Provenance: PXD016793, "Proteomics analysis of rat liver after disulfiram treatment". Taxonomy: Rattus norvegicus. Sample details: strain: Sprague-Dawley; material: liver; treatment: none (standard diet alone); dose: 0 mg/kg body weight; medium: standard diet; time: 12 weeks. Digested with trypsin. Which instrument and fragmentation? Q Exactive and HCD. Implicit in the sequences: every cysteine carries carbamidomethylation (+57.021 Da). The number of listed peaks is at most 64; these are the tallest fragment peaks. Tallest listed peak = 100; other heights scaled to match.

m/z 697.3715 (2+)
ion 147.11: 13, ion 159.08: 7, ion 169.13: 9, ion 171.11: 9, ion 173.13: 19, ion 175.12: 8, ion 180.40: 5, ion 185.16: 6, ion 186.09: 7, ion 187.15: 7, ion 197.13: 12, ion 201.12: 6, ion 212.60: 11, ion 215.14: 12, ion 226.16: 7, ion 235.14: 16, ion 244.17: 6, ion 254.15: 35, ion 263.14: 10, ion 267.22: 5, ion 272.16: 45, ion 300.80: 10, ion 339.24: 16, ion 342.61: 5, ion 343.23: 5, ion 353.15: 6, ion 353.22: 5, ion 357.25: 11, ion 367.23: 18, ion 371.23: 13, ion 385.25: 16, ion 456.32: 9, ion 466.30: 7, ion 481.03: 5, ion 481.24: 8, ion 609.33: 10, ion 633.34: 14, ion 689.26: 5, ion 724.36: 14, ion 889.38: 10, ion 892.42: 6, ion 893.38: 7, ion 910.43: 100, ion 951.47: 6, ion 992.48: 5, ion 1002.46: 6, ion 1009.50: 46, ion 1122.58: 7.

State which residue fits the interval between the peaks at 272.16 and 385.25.
The peaks are 113.09 apart, matching leucine or isoleucine (L/I) with residue mass 113.08.

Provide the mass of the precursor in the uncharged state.
The expression (m/z − 1.00728) × 2 evaluates to 1392.728 Da.

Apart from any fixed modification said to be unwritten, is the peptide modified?
No, none to report.

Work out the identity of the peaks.
147.11 -> y1; 481.24 -> y4; 609.33 -> y5; 724.36 -> y6; 910.43 -> y8; 1009.50 -> y9; 1122.58 -> y10; 171.11 -> b2; 272.16 -> b3; 385.25 -> b4; 892.42 -> y8-H2O; 992.48 -> y9-NH3; 254.15 -> b3-H2O; 367.23 -> b4-H2O; 466.30 -> b5-H2O; 244.17 -> a3; 357.25 -> a4; 159.08 -> internal-GT; 187.15 -> internal-TL-CO; 197.13 -> internal-TL-H2O; 215.14 -> internal-TL; 371.23 -> internal-GTLV

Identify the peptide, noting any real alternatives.
LGTLVGEDKYGNK
Match confidence: 0.99
Lower-ranked matches: n/a

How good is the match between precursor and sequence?
Using the theoretical m/z of 697.3697, one obtains an error of +2.5 ppm.